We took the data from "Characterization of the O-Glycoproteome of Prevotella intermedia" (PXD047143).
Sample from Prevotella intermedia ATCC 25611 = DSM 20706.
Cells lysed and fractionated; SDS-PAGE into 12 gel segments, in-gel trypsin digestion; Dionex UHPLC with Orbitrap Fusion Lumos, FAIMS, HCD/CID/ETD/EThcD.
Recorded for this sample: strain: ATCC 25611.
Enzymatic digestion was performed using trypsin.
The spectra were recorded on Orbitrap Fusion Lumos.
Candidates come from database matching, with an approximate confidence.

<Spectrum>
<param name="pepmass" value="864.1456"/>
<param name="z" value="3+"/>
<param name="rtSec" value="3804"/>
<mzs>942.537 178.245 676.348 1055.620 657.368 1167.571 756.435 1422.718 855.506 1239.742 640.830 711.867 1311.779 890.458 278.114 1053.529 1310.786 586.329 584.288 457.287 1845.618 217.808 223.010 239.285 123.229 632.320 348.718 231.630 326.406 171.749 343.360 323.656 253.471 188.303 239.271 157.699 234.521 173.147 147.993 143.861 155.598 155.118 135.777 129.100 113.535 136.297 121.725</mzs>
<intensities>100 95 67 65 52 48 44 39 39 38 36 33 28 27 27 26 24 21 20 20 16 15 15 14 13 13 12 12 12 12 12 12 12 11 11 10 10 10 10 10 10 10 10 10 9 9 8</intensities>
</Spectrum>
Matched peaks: 942.537 [y9], 676.348 [b11 2+], 1055.620 [y10], 657.368 [y6], 1167.571 [b9], 756.435 [y7], 1422.718 [b12], 855.506 [y8], 1239.742 [y12], 640.830 [b10 2+], 711.867 [b12 2+], 1311.779 [y13 13C], 890.458 [b7], 278.114 [internal YN], 1053.529 [b8], 1310.786 [y13], 586.329 [y5], 584.288 [b9 2+], 457.287 [y4], 632.320 [b10-NH3 2+]
Suggested sequence: (ac)-KYNIDTIYNLAALLSVVAEGKPR
How sure: very low
Measured neutral mass: 2589.415 Da